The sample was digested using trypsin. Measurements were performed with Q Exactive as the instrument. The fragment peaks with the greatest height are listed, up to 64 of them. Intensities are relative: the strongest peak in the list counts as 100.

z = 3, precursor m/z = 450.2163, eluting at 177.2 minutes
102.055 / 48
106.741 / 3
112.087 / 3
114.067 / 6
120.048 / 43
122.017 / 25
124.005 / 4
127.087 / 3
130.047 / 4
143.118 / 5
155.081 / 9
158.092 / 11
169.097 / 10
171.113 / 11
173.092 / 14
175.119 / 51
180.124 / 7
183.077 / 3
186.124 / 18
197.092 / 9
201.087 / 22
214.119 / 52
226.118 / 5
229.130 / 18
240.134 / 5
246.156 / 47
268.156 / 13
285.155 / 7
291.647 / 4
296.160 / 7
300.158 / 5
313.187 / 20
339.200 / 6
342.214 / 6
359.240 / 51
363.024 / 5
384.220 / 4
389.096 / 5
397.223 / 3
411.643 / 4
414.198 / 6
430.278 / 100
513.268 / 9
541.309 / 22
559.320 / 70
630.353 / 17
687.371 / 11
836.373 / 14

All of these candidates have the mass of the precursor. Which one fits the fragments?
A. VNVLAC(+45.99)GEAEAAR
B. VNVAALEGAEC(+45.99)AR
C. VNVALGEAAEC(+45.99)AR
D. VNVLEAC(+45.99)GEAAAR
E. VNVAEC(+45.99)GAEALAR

Choice E (VNVAEC(+45.99)GAEALAR).

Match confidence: confident
Annotation: 175.119 [y1], 246.156 [y2], 359.240 [y3], 180.124 [y3(2+)], 430.278 [y4], 559.320 [y5], 630.353 [y6], 687.371 [y7], 836.373 [y8], 214.119 [b2], 313.187 [b3], 384.220 [b4], 513.268 [b5], 158.092 [y1-NH3], 229.130 [y2-NH3], 342.214 [y3-NH3], 541.309 [y5-H2O], 197.092 [b2-NH3], 296.160 [b3-NH3], 186.124 [a2], 143.118 [internal VA-CO], 171.113 [internal VA], 173.092 [internal AE-CO], 183.077 [internal AE-H2O], 201.087 [internal AE], 285.155 [internal NVA], 300.158 [internal VAE], 414.198 [internal NVAE], 102.055 [imm. E], 112.087 [imm. R-NH3]